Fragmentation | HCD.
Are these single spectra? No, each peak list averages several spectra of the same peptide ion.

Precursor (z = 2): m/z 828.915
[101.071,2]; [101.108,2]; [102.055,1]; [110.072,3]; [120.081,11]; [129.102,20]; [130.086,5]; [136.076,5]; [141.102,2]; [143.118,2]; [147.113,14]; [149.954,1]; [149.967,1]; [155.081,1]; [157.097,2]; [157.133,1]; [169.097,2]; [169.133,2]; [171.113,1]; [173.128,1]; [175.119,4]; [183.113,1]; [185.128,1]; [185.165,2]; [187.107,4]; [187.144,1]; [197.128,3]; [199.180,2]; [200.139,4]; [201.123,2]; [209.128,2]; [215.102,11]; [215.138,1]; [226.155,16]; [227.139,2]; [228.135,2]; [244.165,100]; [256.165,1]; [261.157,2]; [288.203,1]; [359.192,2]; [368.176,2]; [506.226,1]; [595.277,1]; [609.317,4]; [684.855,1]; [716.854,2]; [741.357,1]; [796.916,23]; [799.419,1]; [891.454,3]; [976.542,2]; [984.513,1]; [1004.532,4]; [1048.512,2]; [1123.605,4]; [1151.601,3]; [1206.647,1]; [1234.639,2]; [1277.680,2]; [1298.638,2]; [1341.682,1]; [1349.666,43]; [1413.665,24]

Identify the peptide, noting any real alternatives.
* E(pyro)IPMRPGQLFM(ox)DPK, 99%

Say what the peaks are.
y1 +K = 147.113 | y2 +P = 244.165 | y3 +D = 359.192 | y4 +M(ox) = 506.226 | y9 = 1048.512 | y12(2+) +PMR = 716.854 | b5 = 609.317 | b8 +PGQ = 891.454 | b9 +L = 1004.532 | b10 +F = 1151.601 | b11 +M(ox) = 1298.638 | b12 +D = 1413.665 | y1-H2O = 129.102 | y1-NH3 = 130.086 | y2-H2O = 226.155 | y2-NH3 = 227.139 | y9-CH4SO = 984.513 | y12-CH4SO(2+) = 684.855 | b11-CH4SO = 1234.639 | b12-CH4SO = 1349.666 | a2 = 197.128 | a9 = 976.542 | a10 = 1123.605 | precursor-CH4SO(2+) = 796.916 | internal PG = 155.081 | internal LF = 261.157 | Imm-Q = 101.071 | Imm-K = 101.108 | Imm-F = 120.081

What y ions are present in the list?
y1, y2, y3, y4, y9 and y12.

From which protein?
Glutamate decarboxylase alpha (gadA, P69908), residues 179 to 192; it is shared, with other genes numbering 1.

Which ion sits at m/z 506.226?
The peak at m/z 506.226 belongs to y4, i.e. the last 4 residues (MDPK), charge 1+.